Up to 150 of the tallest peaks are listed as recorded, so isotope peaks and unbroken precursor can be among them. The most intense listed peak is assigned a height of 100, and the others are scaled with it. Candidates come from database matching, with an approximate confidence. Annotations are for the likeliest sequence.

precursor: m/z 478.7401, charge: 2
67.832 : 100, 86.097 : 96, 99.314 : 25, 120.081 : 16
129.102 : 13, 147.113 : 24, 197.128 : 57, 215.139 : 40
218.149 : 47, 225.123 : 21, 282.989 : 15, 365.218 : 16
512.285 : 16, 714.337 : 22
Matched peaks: imm. L/I at 86.097 | imm. F at 120.081 | y1-H2O at 129.102 | y1 at 147.113 | a2 at 215.139 | y2 at 218.149 | b2-H2O at 225.123 | y3 at 365.218 | y4 at 512.285 | y6 at 714.337
Rank 1: ELSDFFAK [99%]
PTMs: none; Formula: C45H65N9O14; Monoisotopic mass: 955.4651 Da; Precursor mass error: +0.6 ppm; Matched intensity: 61%; Cleavages seen: 5 of 7; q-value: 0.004; Protein match: Nucleolar pre-ribosomal-associated protein 2 (URB2, P47108); Observed mass: 955.466 Da

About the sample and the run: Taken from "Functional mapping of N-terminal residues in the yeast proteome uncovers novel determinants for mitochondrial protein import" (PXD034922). The specimen is from Saccharomyces cerevisiae. Sample details: strain: BY4741; material: cells; genotype: NAT3-protein A tagged; treatment: bait Nat3p (NatB); extract: IgG affinity purification of translating ribosomes (sel-TRAP). The peptides result from digestion with trypsin. Tandem mass spectra were obtained on Q Exactive by means of HCD fragmentation.